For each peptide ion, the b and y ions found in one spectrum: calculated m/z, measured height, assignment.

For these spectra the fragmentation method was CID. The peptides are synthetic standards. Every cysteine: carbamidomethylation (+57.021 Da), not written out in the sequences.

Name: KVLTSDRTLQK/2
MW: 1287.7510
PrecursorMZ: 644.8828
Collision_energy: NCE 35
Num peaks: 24
228.17 2 b2
275.17 4 y2
323.21 4 y5²⁺
341.25 7 b3
388.26 2 y3
424.24 6 y7²⁺
442.30 3 b4
451.26 3 b8²⁺
474.76 2 y8²⁺
489.30 5 y4
507.80 4 b9²⁺
529.33 2 b5
531.30 48 y9²⁺
571.83 32 b10²⁺
580.84 100 y10²⁺
760.43 6 y6
800.46 5 b7
847.46 17 y7
901.51 2 b8
948.51 29 y8
1014.59 16 b9
1061.59 32 y9
1142.65 13 b10
1160.66 12 y10

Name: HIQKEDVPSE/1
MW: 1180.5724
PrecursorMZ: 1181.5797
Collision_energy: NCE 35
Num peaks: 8
507.30 2 b4
751.37 12 b6
803.38 4 y7
850.44 100 b7
931.44 2 y8
947.49 2 b8
1034.53 4 b9
1044.52 1 y9

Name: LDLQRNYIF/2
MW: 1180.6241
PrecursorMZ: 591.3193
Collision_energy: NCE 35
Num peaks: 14
229.12 1 b2
279.17 8 y2
342.20 1 b3
452.24 37 b7²⁺
470.26 1 b4
477.26 5 y7²⁺
508.78 100 b8²⁺
626.36 5 b5
712.38 4 y5
740.40 3 b6
840.44 2 y6
903.47 32 b7
953.52 2 y7
1016.55 21 b8

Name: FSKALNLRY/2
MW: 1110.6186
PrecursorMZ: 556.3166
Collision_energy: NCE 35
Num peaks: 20
182.08 33 y1
235.11 4 b2
283.16 2 y4²⁺
338.18 6 y2
363.20 9 b3
375.22 11 y6²⁺
434.24 24 b4
439.27 94 y7²⁺
451.27 26 y3
465.78 60 b8²⁺
482.78 43 y8²⁺
547.32 100 b5
565.31 29 y4
661.37 4 b6
678.39 58 y5
749.43 86 y6
774.45 3 b7
877.53 11 y7
930.55 17 b8
964.56 2 y8

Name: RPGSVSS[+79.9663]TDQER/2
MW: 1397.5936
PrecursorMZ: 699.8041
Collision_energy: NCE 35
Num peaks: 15
254.16 72 b2
292.66 3 b6²⁺
304.16 1 y2
432.22 14 y3
497.28 1 b5
547.25 1 y4
548.23 2 b10²⁺
584.32 5 b6
612.75 3 b11²⁺
621.75 4 y11²⁺
648.29 11 y5
815.29 2 y6
967.39 4 b9
1088.43 2 y9
1145.45 100 y10

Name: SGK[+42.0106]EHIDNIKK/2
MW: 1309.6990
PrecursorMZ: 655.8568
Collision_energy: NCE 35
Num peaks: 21
275.21 10 y2
315.17 18 b3
388.29 3 y3
434.26 1 y7²⁺
444.21 7 b4
462.21 1 b8²⁺
502.33 31 y4
518.76 2 b9²⁺
581.27 19 b5
582.80 7 b10²⁺
583.83 14 y9²⁺
612.34 8 y10²⁺
617.36 27 y5
694.35 24 b6
730.45 18 y6
809.38 45 b7
867.50 36 y7
923.42 20 b8
996.55 17 y8
1036.51 100 b9
1164.60 29 b10

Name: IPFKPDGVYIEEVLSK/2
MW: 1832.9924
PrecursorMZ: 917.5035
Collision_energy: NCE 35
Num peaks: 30
347.23 3 y3
358.21 6 b3
446.30 3 y4
486.31 14 b4
575.34 3 y5
674.85 2 y12²⁺
694.86 5 b12²⁺
698.39 9 b6
704.38 4 y6
738.90 26 y13²⁺
744.39 3 b13²⁺
812.44 9 y14²⁺
817.47 3 y7
844.45 2 b15²⁺
854.48 6 b8
860.96 36 y15²⁺
980.53 8 y8
1017.54 4 b9
1079.60 2 y9
1130.62 5 b10
1136.62 18 y10
1251.65 4 y11
1259.67 4 b11
1348.70 100 y12
1388.71 5 b12
1476.79 6 y13
1487.78 7 b13
1600.86 6 b14
1623.86 5 y14
1687.89 2 b15

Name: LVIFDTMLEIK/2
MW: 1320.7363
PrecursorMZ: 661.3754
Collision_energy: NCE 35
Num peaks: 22
213.16 22 b2
260.20 10 y2
326.24 19 b3
389.24 12 y3
425.22 2 y7²⁺
473.31 9 b4
498.76 3 y8²⁺
502.32 14 y4
555.30 29 y9²⁺
588.34 18 b5
604.83 10 y10²⁺
633.36 43 y5
689.39 4 b6
734.41 15 y6
820.43 9 b7
849.44 35 y7
933.51 10 b8
996.51 78 y8
1062.55 10 b9
1109.59 100 y9
1175.64 12 b10
1208.66 3 y10

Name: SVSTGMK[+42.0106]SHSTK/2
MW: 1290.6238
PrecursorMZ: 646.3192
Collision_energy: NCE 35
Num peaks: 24
187.11 1 b2
248.16 2 y2
274.14 2 b3
335.19 7 y3
375.19 1 b4
410.70 1 b8²⁺
459.23 8 y8²⁺
472.25 7 y4
509.75 20 y9²⁺
553.27 100 y10²⁺
559.28 19 y5
563.25 2 b6
573.27 1 b11²⁺
602.80 4 y11²⁺
729.39 17 y6
733.35 1 b7
820.39 2 b8
860.43 10 y7
917.45 26 y8
957.45 7 b9
1018.50 10 y9
1044.48 4 b10
1105.53 24 y10
1145.53 5 b11

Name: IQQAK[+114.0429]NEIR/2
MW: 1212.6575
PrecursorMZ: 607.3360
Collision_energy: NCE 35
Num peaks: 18
175.12 5 y1
242.15 30 b2
288.20 15 y2
370.21 17 b3
387.22 3 y5²⁺
417.25 13 y3
422.74 1 y6²⁺
441.25 11 b4
486.76 20 y7²⁺
531.29 48 y4
550.79 91 y8²⁺
683.38 22 b5
773.43 31 y5
797.43 6 b6
844.46 53 y6
926.47 12 b7
972.52 100 y7
1039.55 16 b8

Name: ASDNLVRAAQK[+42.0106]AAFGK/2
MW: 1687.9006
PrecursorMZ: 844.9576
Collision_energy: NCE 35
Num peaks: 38
274.10 2 b3
351.20 30 y3
388.15 6 b4
422.24 22 y4
431.74 4 y8²⁺
449.74 1 b9²⁺
467.26 3 y9²⁺
493.28 20 y5
501.23 11 b5
513.77 5 b10²⁺
545.31 21 y10²⁺
594.85 5 y11²⁺
598.82 72 b11²⁺
600.30 14 b6
634.34 35 b12²⁺
651.39 6 y12²⁺
663.38 24 y6
669.86 22 b13²⁺
708.41 100 y13²⁺
743.39 10 b14²⁺
756.40 18 b7
765.92 14 y14²⁺
771.90 19 b15²⁺
791.44 47 y7
809.44 14 y15²⁺
827.44 59 b8
862.48 7 y8
898.47 27 b9
933.52 10 y9
1026.53 35 b10
1089.62 24 y10
1188.68 8 y11
1196.64 35 b11
1267.68 41 b12
1301.77 2 y12
1338.71 76 b13
1485.78 55 b14
1542.80 17 b15